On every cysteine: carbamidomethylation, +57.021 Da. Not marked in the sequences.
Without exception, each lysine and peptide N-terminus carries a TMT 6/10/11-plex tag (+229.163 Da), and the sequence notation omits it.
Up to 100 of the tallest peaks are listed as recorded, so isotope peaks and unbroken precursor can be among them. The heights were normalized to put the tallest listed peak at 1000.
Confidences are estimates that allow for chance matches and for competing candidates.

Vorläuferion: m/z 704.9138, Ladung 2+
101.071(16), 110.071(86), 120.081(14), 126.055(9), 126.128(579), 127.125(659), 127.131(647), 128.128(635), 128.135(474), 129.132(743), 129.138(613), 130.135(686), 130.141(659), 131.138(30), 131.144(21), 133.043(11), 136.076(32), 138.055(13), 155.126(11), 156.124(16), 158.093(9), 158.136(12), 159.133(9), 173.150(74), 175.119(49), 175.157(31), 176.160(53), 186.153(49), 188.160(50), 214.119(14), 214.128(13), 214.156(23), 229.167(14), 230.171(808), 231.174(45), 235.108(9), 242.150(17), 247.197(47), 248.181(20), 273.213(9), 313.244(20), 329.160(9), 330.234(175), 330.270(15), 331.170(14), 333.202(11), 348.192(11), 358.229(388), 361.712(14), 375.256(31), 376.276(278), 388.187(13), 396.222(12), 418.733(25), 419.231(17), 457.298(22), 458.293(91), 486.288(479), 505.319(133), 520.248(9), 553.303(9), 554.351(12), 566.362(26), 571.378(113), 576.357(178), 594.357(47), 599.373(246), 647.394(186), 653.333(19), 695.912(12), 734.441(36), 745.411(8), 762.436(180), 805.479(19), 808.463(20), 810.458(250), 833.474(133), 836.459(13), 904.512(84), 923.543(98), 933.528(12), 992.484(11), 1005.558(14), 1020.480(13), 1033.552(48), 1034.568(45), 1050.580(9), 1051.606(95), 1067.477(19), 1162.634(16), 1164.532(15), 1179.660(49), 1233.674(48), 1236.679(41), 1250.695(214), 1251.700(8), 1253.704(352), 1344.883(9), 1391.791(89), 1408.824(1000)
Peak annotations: 376.276 = y1+ +K | 505.319 = y2+ +E | 576.357 = y3+ +A | 647.394 = y4+ +A | 810.458 = y5+ +Y | 923.543 = y6+ +I | 1051.606 = y7+ +Q | 358.229 = b1+ +Q | 486.288 = b2+ +Q | 599.373 = b3+ +I | 762.436 = b4+ +Y | 833.474 = b5+ +A | 904.512 = b6+ +A | 1033.552 = b7+ +E | 1034.568 = y7-NH3+ | 745.411 = b4-NH3+ | 330.234 = a1+ | 458.293 = a2+ | 571.378 = a3+ | 734.441 = a4+ | 805.479 = a5+ | 1005.558 = a7+ | 695.912 = parent-H2O++ | 1408.824 = parent+ | 214.156 = int. QI-CO | 235.108 = int. YA | 242.150 = int. QI | 348.192 = int. IYA | 419.231 = int. IYAA | 101.071 = immonium Q | 136.076 = immonium Y | 230.171 = intact tag | 126.128 = tag reporter | 127.125 = tag reporter | 127.131 = tag reporter | 128.128 = tag reporter | 128.135 = tag reporter | 129.132 = tag reporter | 129.138 = tag reporter | 130.135 = tag reporter | 130.141 = tag reporter | 131.138 = tag reporter | 131.144 = tag reporter | 231.174 = intact tag isotope
Peptide call: QQIYAAEK
How sure: near certain
Elemental formula: C58[13C]8H107N13[15N]2O18 | Mass error: +0.2 ppm | Explained intensity: 86% | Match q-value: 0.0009

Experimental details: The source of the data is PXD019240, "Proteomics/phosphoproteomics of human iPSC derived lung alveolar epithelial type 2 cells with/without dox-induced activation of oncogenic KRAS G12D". Source species: Homo sapiens. Sample details: strain: iPSC line with NKX2-1 GFP and SFTPC tdTomato reporters; material: iPSC-derived alveolar epithelial type 2 cells; genotype: doxycycline-inducible KRAS G12D in AAVS1; extract: whole proteome; tmt mix: doxycycline vs vehicle. Digestion of the proteins employed trypsin. MS instrument: Q Exactive HF-X. These are deconvoluted peaks, so an ion of higher charge, the precursor included, can appear at its 1+ m/z.